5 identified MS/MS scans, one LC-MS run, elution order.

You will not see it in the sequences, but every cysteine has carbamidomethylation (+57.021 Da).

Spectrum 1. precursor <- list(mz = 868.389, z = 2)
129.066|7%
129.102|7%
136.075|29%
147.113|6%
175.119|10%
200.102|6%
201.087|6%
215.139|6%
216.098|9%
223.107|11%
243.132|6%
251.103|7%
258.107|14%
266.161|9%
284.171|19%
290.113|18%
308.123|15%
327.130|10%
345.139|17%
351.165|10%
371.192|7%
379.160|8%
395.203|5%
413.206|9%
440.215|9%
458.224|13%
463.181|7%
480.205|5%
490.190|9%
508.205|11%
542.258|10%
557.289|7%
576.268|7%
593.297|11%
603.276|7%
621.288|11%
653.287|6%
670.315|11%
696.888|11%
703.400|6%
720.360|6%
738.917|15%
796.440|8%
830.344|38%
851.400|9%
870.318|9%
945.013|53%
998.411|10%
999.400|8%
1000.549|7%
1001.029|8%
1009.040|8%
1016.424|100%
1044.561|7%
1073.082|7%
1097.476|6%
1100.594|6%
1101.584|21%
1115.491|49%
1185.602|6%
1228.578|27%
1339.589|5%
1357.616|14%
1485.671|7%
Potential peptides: {"YSGAELVWCQEEHK": 0.99}
Elemental formula: C76H110N20O25S | Theoretical neutral mass: 1734.7672 Da | Bonds covered: 11 of 13
What each peak is: y1+ = 147.11, y2+ = 284.17, y4+ = 542.26, y5+ = 670.32, y6+ = 830.34, y7+ = 1016.42, y8+ = 1115.49, y9+ = 1228.58, y10+ = 1357.62, y12+ = 1485.67, b2+ = 251.10, b3+ = 308.12, b4+ = 379.16, b5+ = 508.21, b6+ = 621.29, b7+ = 720.36, y1-H2O+ = 129.10, y2-H2O+ = 266.16, y3-H2O+ = 395.20, y5-NH3+ = 653.29, y7-H2O+ = 998.41, y7-NH3+ = 999.40, y8-H2O+ = 1097.48, b3-H2O+ = 290.11, b5-H2O+ = 490.19, b6-H2O+ = 603.28, a2+ = 223.11, a4+ = 351.17, a5+ = 480.21, int. GA = 129.07, int. AE = 201.09, int. EL-CO = 215.14, int. SGA = 216.10, int. EL = 243.13, int. QE = 258.11, int. SGAE = 345.14, int. GAEL = 371.19, imm(Y) = 136.08

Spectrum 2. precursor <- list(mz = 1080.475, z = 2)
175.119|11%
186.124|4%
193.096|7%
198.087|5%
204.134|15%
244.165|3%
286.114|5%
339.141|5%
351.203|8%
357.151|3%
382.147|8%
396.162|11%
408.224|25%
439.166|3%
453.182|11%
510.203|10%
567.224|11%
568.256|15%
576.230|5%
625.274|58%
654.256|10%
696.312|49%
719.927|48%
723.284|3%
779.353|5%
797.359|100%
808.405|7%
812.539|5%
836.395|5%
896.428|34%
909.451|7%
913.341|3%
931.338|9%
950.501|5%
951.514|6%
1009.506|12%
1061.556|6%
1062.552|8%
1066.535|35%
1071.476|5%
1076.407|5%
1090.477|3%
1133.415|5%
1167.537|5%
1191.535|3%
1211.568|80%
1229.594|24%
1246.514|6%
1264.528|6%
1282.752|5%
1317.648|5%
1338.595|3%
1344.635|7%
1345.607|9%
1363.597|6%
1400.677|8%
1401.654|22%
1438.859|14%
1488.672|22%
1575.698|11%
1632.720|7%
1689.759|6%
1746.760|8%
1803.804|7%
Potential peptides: {"AGGGGGGGGGSSGDYGLVTAGCGFGK": 0.99}
Elemental formula: C88H134N28O34S | Theoretical neutral mass: 2158.9338 Da | Bonds covered: 19 of 25
What each peak is: y2+ = 204.13, y3+ = 351.20, y4+ = 408.22, y5+ = 568.26, y6+ = 625.27, y7+ = 696.31, y8+ = 797.36, y9+ = 896.43, y10+ = 1009.51, y11+ = 1066.54, y12+ = 1229.59, y13+ = 1344.64, y14+ = 1401.65, y15+ = 1488.67, y16+ = 1575.70, y17+ = 1632.72, y18+ = 1689.76, y19+ = 1746.76, y20+ = 1803.80, b6+ = 357.15, b14+ = 931.34, b17+ = 1264.53, b18+ = 1363.60, y2-H2O+ = 186.12, y8-H2O+ = 779.35, y12-H2O+ = 1211.57, b6-H2O+ = 339.14, b7-H2O+ = 396.16, b8-H2O+ = 453.18, b9-H2O+ = 510.20, b10-H2O+ = 567.22, b11-H2O+ = 654.26, b14-H2O+ = 913.34, b15-H2O+ = 1076.41, b16-H2O+ = 1133.42, b17-H2O+ = 1246.51, precursor-H2O++ = 1071.48

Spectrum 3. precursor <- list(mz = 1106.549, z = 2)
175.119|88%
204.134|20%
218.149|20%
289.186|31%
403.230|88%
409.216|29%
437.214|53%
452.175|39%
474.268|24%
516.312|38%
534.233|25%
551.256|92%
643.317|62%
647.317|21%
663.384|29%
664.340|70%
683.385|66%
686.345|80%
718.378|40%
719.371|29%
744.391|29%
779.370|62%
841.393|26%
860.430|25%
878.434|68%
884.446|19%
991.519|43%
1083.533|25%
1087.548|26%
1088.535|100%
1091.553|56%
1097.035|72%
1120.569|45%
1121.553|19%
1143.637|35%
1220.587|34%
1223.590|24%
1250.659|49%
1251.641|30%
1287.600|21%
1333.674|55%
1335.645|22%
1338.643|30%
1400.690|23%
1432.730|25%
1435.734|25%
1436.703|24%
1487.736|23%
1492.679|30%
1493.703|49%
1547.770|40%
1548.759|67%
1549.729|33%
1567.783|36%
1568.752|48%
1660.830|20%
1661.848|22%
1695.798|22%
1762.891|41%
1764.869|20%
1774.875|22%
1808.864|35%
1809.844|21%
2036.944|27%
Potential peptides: {"LGEHNIDVLEGNEQFINAAK isolated at M+1": 0.90}
Elemental formula: C96H151N27O33 | Theoretical neutral mass: 2210.0968 Da | Bonds covered: 12 of 19
What each peak is: y2+ = 218.15, y3+ = 289.19, y4+ = 403.23, y5+ = 516.31, y6+ = 663.38, y10+ = 1091.55, y11+ = 1220.59, y12+ = 1333.67, y13+ = 1432.73, y14+ = 1547.77, y15+ = 1660.83, y16+ = 1774.88, b4+ = 437.21, b5+ = 551.26, b6+ = 664.34, b7+ = 779.37, b8+ = 878.43, b9+ = 991.52, b10+ = 1120.57, b15+ = 1695.80, b16+ = 1808.86, b5-NH3+ = 534.23, b6-NH3+ = 647.32, b8-H2O+ = 860.43, a4+ = 409.22, precursor-H2O++ = 1097.04

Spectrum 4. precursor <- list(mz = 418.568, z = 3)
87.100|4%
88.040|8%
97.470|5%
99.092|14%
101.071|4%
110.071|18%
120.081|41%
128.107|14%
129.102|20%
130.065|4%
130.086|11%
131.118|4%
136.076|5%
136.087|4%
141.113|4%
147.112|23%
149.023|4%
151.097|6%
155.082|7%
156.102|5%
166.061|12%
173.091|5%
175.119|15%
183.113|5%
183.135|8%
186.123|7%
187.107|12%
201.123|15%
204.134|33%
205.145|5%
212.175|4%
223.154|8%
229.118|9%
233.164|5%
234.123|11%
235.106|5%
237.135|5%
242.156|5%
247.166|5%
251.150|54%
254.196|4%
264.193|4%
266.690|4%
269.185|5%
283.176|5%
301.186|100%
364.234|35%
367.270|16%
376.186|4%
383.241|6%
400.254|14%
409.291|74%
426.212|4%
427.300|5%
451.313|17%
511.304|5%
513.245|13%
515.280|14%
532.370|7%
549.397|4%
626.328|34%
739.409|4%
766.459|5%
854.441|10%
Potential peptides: {"IHLFDIDVPGK": 0.99}
Elemental formula: C59H92N14O16 | Theoretical neutral mass: 1252.6816 Da | Bonds covered: 9 of 10
What each peak is: y1+ = 147.11, y2+ = 204.13, y3+ = 301.19, y3++ = 151.10, y4+ = 400.25, y5+ = 515.28, b2+ = 251.15, b3+ = 364.23, b4+ = 511.30, b5+ = 626.33, b6+ = 739.41, b7+ = 854.44, y1-H2O+ = 129.10, y1-NH3+ = 130.09, y2-H2O+ = 186.12, y2-NH3+ = 187.11, y3-H2O+ = 283.18, a2+ = 223.15, int. PG = 155.08, int. DI-CO = 201.12, int. DI = 229.12, int. LFD = 376.19, int. HLFD = 513.25, imm(D) = 88.04, imm(H) = 110.07, imm(F) = 120.08

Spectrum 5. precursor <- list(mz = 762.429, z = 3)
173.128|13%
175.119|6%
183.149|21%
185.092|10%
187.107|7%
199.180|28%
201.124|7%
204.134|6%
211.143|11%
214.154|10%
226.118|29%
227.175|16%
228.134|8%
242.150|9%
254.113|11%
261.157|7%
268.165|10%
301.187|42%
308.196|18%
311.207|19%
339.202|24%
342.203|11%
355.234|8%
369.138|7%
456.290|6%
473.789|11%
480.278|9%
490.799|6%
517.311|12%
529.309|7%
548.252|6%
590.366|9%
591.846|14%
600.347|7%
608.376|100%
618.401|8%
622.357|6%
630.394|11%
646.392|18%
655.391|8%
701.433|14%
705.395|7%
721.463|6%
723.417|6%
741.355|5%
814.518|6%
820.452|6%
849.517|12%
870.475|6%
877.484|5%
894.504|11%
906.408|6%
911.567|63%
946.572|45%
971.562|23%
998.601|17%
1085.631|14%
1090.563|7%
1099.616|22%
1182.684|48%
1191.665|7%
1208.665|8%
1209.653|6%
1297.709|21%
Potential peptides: {"QILLGPNTGLSGGMPGALPPLPGK": 0.90}
Elemental formula: C103H173N27O29S | Theoretical neutral mass: 2284.2613 Da | Bonds covered: 11 of 23
What each peak is: y2+ = 204.13, y3+ = 301.19, y6+ = 608.38, y7+ = 721.46, y9+ = 849.52, y10+ = 946.57, y10++ = 473.79, y13+ = 1191.67, b2+ = 242.15, b3+ = 355.23, b9+ = 894.50, b13+ = 1208.67, y2-NH3+ = 187.11, b8-NH3+ = 820.45, b9-NH3+ = 877.48, a2+ = 214.15, int. PGA = 226.12, int. LGP = 268.17, int. LPP = 308.20, int. PGAL = 339.20

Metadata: Species of origin: Mus musculus. Experimental condition: genotype: wild type. Proteins were subjected to digestion with trypsin. MS2 spectra: HCD, acquired on Q Exactive Plus.